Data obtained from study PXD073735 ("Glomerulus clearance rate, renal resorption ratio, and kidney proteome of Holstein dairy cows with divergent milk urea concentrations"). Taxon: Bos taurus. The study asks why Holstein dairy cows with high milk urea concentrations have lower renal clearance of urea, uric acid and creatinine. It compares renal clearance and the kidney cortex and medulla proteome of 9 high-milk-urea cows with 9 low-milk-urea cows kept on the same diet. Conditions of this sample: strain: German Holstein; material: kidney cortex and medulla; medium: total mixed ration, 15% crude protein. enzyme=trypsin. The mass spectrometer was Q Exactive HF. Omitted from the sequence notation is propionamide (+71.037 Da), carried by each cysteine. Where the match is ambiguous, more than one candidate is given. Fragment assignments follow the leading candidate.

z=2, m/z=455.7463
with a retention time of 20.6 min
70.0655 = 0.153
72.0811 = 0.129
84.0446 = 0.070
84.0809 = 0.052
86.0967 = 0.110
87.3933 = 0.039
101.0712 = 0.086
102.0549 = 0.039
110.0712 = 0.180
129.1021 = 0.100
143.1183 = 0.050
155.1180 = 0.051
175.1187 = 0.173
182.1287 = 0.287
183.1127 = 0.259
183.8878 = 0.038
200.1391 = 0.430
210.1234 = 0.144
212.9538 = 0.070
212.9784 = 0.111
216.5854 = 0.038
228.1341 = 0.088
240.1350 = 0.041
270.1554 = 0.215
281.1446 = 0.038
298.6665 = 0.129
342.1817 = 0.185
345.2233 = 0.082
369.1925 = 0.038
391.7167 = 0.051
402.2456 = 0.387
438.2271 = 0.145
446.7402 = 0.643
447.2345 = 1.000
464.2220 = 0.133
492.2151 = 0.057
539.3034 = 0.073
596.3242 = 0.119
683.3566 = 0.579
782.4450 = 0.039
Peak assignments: 447.2345 (precursor-NH3²⁺), 446.7402 (precursor-H2O²⁺), 683.3566 (y7), 200.1391 (a2), 402.2456 (y4), 270.1554 (y5²⁺), 342.1817 (y7²⁺), 110.0712 (Imm-H), 175.1187 (y1), 210.1234 (b2-H2O), 298.6665 (y6²⁺), 72.0811 (Imm-V), 596.3242 (y6), 86.0967 (Imm-L/I), 228.1341 (b2), 101.0712 (a1), 345.2233 (y3), 539.3034 (y5), 84.0446 (Imm-Q-NH3), 492.2151 (b5-NH3), 391.7167 (y8²⁺)
Possible identities:
#1 QVSGHGGLR, 99%
Chemical formula: C37H63N15O12
Theoretical neutral mass: 909.4781 Da
Error: -0.0 ppm
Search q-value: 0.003
Stretches of unproven order: G7-L8